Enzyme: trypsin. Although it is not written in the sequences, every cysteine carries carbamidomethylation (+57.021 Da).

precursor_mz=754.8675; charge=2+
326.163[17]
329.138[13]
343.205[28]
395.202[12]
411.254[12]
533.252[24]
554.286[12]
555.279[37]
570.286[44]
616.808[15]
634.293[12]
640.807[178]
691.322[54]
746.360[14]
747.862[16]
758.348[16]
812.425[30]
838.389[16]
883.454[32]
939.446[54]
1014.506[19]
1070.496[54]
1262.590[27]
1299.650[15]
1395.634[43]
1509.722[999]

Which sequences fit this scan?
{"IDPIMTFGTEEQK": 0.99}

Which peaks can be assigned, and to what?
640.807: y11(2+)
691.322: y6
939.446: y8
570.286: b5
1395.634: y12
1262.590: y11-18
533.252: y4
326.163: b3
838.389: y7
746.360: p-17(2+)
634.293: y5

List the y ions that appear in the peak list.
y4, y5, y6, y7, y8, y11 and y12.

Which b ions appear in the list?
b3 and b5.

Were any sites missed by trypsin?
None.